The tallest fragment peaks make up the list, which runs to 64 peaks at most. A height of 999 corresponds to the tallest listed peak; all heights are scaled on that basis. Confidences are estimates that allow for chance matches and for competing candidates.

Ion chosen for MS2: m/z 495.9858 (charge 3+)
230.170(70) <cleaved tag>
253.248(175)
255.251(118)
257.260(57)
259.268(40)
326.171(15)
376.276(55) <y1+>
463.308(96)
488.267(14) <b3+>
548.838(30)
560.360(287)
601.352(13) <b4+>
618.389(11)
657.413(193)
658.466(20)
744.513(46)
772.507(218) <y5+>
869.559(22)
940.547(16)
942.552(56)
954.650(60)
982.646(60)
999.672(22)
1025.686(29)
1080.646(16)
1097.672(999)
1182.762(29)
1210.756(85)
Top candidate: [TMT6plex]-SGNLIPLSVK[TMT6plex]
Estimated confidence: fairly high, 90%
Mods: a TMT 6/10/11-plex tag on the N-terminus and a TMT 6/10/11-plex tag on K10; Calculated mass: 1484.9332 Da; Precursor error: +1.6 ppm; Intensity explained: 13%; Cleavages seen: 4 of 9; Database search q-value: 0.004; Protein match: Protein groES (KIW84_073325, A0A9D4VQW3); Location: 52-61; Taxon: Pisum sativum; Order not fixed by the main ion series: S1-N3, P6-V9
Apparently also in the isolation window: [TMT6plex]-AK[TMT6plex]NPLDLLPPSK[TMT6plex] (4+), giving y2+ 463.308, y3+ 560.360, y4+ 657.413, b2+ 658.466, b4+ 869.559, b5+ 982.646, b6+ 1097.672, b7+ 1210.756

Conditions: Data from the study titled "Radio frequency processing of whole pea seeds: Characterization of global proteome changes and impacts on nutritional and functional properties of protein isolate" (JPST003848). Sampled organism(s): Lathyrus oleraceus subsp. oleraceus. Conditions of this sample: material: seed protein isolate. Protein digestion was performed with trypsin. Analysis was carried out on Q Exactive.